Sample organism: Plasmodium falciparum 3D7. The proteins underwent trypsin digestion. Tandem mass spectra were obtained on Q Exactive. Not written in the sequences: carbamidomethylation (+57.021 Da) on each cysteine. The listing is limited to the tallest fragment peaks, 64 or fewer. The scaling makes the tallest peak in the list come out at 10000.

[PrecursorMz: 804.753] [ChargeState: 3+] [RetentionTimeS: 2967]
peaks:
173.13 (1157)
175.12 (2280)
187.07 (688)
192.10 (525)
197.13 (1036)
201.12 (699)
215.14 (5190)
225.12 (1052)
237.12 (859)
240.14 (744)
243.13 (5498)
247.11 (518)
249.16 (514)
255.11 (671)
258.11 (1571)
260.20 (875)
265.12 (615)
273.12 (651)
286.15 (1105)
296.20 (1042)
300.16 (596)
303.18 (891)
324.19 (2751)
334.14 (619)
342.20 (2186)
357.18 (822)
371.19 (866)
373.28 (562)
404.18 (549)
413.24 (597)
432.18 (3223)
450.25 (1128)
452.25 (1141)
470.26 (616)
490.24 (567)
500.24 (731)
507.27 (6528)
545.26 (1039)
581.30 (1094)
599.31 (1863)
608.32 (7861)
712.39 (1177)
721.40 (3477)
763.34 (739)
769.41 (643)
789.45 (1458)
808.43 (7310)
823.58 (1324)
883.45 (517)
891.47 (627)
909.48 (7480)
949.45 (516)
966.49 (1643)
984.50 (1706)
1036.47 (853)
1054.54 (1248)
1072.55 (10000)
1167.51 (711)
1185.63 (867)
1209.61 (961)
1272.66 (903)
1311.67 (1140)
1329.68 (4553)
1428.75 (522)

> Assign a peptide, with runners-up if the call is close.
ELVAGEIGNTVGSIYTSLTGFQR
Probability correct: 99%

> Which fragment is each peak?
1072.55 y9 | 608.32 y5 | 909.48 y8 | 808.43 y7 | 507.27 y4 | 243.13 b2 | 215.14 a2 | 1329.68 y12 | 721.40 y6 | 324.19 b3-H2O | 175.12 y1 | 342.20 b3 | 599.31 b6 | 984.50 b10 | 966.49 b10-H2O | 258.11 int(AGE) | 1054.54 y9-H2O | 712.39 b7 | 173.13 int(TV-CO) | 452.25 b5-H2O | 1311.67 y12-H2O | 450.25 y3 | 286.15 y2-NH3 | 581.30 b6-H2O | 225.12 b2-H2O | 1209.61 b13-H2O | 1272.66 y11 | 303.18 y2 | 1185.63 y10 | 371.19 int(AGEI) | 237.12 int(YT-CO) | 357.18 int(VAGE) | 201.12 int(TV) | 187.07 int(GE) | 255.11 int(GNT-H2O) | 273.12 int(GNT) | 769.41 b8 | 891.47 y8-H2O | 470.26 b5 | 265.12 int(YT) | 413.24 b4 | 300.16 int(GEI) | 490.24 y4-NH3 | 1428.75 y13 | 247.11 int(YT-H2O) | 883.45 b9